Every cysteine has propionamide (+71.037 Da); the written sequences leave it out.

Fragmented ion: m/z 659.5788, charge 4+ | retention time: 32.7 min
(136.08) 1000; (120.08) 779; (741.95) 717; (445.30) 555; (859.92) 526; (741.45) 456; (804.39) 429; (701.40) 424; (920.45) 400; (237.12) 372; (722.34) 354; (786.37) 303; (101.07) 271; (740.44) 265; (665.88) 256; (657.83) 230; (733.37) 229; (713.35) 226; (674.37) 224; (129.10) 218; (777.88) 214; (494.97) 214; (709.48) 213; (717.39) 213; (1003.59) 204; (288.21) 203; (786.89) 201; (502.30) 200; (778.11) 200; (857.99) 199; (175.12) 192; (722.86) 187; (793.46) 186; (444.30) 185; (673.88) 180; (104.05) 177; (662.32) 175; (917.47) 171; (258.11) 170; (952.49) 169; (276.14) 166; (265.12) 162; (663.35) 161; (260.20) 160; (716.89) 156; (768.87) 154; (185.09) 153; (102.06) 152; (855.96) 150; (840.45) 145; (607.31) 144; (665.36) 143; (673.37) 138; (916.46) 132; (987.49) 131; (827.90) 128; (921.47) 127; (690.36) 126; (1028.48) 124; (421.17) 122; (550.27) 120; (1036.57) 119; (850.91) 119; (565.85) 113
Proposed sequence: AGYEQIAAIFQETADNEKEH(ox)AKR (doubtful)
Neutral mass: 2634.286 Da
Interpreted peaks:
(136.08) 1000 <immonium Y>; (120.08) 779 <immonium F>; (741.95) 717 <?>; (445.30) 555 <?>; (859.92) 526 <y14++>; (741.45) 456 <?>; (804.39) 429 <b8>; (701.40) 424 <?>; (920.45) 400 <?>; (237.12) 372 <?>; (722.34) 354 <y12++>; (786.37) 303 <y13++>; (101.07) 271 <a2>; (740.44) 265 <?>; (665.88) 256 <?>; (657.83) 230 <y11++>; (733.37) 229 <b7>; (713.35) 226 <y12-H2O++>; (674.37) 224 <?>; (129.10) 218 <?>; (777.88) 214 <y13-NH3++>; (494.97) 214 <?>; (709.48) 213 <?>; (717.39) 213 <?>; (1003.59) 204 <?>; (288.21) 203 <?>; (786.89) 201 <?>; (502.30) 200 <?>; (778.11) 200 <?>; (857.99) 199 <?>; (175.12) 192 <y1>; (722.86) 187 <?>; (793.46) 186 <?>; (444.30) 185 <?>; (673.88) 180 <?>; (104.05) 177 <?>; (662.32) 175 <b6>; (917.47) 171 <b9>; (258.11) 170 <?>; (952.49) 169 <?>; (276.14) 166 <?>; (265.12) 162 <?>; (663.35) 161 <?>; (260.20) 160 <?>; (716.89) 156 <?>; (768.87) 154 <?>; (185.09) 153 <?>; (102.06) 152 <immonium E>; (855.96) 150 <?>; (840.45) 145 <?>; (607.31) 144 <y10++>; (665.36) 143 <?>; (673.37) 138 <?>; (916.46) 132 <y15++>; (987.49) 131 <y17++>; (827.90) 128 <?>; (921.47) 127 <?>; (690.36) 126 <?>; (1028.48) 124 <?>; (421.17) 122 <b4>; (550.27) 120 <?>; (1036.57) 119 <?>; (850.91) 119 <y14-H2O++>; (565.85) 113 <?>

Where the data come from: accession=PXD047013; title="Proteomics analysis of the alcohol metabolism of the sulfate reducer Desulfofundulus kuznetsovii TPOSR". Species: Desulfofundulus sp. TPOSR. Sample details: strain: TPOSR (DSM 110707); genome: GCF_011393055.1; material: cells; treatment: lactate (20 mM) as electron donor; time: mid-exponential phase. Proteins were proteolysed with trypsin. The mass spectrometer used was Orbitrap Exploris 480, with HCD as the fragmentation method.